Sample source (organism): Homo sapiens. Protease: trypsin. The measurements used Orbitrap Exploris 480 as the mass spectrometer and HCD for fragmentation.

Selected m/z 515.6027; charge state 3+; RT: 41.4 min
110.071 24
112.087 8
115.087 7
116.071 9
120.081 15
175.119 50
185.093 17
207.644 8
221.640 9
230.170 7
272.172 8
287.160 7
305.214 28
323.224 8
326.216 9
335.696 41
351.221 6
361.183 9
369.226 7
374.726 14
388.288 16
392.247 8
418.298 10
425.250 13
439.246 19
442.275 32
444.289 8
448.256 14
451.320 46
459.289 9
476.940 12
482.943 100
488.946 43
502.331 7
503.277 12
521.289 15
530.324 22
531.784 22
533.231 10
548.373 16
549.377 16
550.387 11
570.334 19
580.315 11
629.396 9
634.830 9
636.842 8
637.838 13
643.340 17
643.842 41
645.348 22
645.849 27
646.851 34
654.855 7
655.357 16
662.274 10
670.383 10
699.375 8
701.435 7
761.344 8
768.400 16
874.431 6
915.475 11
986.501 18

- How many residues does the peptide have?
  10 residues.

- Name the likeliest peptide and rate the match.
    [+304.2071]-RAFS[+79.9663]EQGPLR | 0.99

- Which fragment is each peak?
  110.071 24 n/a
112.087 8 imm(R-NH3)
115.087 7 n/a
116.071 9 n/a
120.081 15 imm(F)
175.119 50 y1
185.093 17 n/a
207.644 8 n/a
221.640 9 y4++
230.170 7 n/a
272.172 8 n/a
287.160 7 n/a
305.214 28 intact tag
323.224 8 n/a
326.216 9 n/a
335.696 41 n/a
351.221 6 n/a
361.183 9 n/a
369.226 7 n/a
374.726 14 b4-H3PO4++
388.288 16 n/a
392.247 8 n/a
418.298 10 n/a
425.250 13 y4-NH3
439.246 19 b5-H3PO4++
442.275 32 y4
444.289 8 n/a
448.256 14 n/a
451.320 46 n/a
459.289 9 n/a
476.940 12 n/a
482.943 100 precursor-H3PO4+++
488.946 43 n/a
502.331 7 n/a
503.277 12 b6-H3PO4++
521.289 15 n/a
530.324 22 n/a
531.784 22 b7-H3PO4++
533.231 10 n/a
548.373 16 n/a
549.377 16 n/a
550.387 11 n/a
570.334 19 y5
580.315 11 b8-H3PO4++
629.396 9 n/a
634.830 9 n/a
636.842 8 b9-H3PO4++
637.838 13 n/a
643.340 17 n/a
643.842 41 n/a
645.348 22 n/a
645.849 27 n/a
646.851 34 n/a
654.855 7 n/a
655.357 16 n/a
662.274 10 n/a
670.383 10 n/a
699.375 8 y6
701.435 7 n/a
761.344 8 n/a
768.400 16 y7-H3PO4
874.431 6 n/a
915.475 11 y8-H3PO4
986.501 18 y9-H3PO4

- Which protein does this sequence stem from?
  Folliculin-interacting protein 1 (FNIP1, Q8TF40), residues 217 to 226.

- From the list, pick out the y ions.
  y1, y4, y5 and y6.

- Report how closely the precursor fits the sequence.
  Referenced to the computed m/z of 515.6017, the error is +1.9 ppm.